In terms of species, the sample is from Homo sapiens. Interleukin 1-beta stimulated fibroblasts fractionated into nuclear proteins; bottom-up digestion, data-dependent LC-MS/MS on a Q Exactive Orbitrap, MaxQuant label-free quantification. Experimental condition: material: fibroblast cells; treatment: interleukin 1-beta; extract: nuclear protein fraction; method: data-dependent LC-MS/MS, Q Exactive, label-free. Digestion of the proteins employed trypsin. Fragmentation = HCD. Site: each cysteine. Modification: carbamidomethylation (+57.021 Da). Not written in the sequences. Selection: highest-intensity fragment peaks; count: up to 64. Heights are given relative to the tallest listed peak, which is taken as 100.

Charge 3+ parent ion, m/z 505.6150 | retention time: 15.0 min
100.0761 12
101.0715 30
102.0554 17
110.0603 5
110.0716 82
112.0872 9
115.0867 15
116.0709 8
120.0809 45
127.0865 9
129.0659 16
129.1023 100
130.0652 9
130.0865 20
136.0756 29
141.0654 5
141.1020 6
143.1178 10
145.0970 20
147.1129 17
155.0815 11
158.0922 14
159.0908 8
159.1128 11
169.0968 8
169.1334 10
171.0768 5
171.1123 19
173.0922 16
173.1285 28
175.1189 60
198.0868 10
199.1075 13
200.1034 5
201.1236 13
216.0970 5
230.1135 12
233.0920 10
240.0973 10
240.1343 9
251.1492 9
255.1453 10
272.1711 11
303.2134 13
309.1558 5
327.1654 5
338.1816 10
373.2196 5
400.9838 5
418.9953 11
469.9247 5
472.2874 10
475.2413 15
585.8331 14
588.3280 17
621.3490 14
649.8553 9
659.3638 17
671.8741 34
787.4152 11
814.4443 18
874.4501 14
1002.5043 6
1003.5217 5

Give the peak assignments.
175.1189 = y1 | 272.1711 = y2 | 373.2196 = y3 | 472.2874 = y4 | 814.4443 = y8 | 585.8331 = y11^2+ | 621.3490 = y12^2+ | 671.8741 = y13^2+ | 173.0922 = b2 | 158.0922 = y1-17 | 255.1453 = y2-17 | 155.0815 = b2-18 | 327.1654 = b4-18 | 145.0970 = a2 | 112.0872 = imm. R-17

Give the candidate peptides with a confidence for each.
ATTASRLPSSAVTPR
Confidence: firm

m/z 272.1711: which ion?
Assignment for m/z 272.1711: y2, i.e. the last 2 residues (PR), charge 1+.

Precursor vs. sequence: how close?
The m/z should be 505.6144 in theory, so the error is +1.3 ppm.